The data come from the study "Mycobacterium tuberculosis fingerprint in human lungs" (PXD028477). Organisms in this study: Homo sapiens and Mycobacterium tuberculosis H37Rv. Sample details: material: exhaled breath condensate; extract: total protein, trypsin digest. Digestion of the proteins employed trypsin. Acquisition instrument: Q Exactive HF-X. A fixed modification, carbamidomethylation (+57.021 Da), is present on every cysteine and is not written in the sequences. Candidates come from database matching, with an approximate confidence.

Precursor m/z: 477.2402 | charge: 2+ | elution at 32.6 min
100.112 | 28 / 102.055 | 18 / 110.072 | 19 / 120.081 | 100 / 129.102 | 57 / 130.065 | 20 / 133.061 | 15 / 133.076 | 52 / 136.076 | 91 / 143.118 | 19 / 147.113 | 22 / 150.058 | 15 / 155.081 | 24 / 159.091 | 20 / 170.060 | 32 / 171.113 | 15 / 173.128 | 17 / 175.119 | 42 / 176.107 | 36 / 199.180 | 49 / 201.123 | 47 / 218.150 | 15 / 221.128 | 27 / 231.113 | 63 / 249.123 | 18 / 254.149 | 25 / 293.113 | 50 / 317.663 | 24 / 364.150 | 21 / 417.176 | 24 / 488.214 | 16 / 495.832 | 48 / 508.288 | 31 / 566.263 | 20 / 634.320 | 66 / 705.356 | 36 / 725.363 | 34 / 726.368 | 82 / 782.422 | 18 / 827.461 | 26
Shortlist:
1. FTAPGFDAK (99%)
Elemental formula: C45H64N10O13; Theoretical neutral mass: 952.4654 Da; Mass error: +0.4 ppm; Backbone bonds with an ion: 4 of 8; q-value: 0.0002; From protein: Probable conserved membrane protein (Rv0361, O06311); Location: 68-76; Protein's organism: Mycobacterium tuberculosis
Peaks accounted for:
ion	m/z
imm. F	120.081
y1-H2O	129.102
y1	147.113
y2-NH3	201.123
y2	218.150
a2	221.128
b2-H2O	231.113
b2	249.123
y6^2	317.663
int. PGFD	417.176
int. PGFDA	488.214
y6	634.320
y7	705.356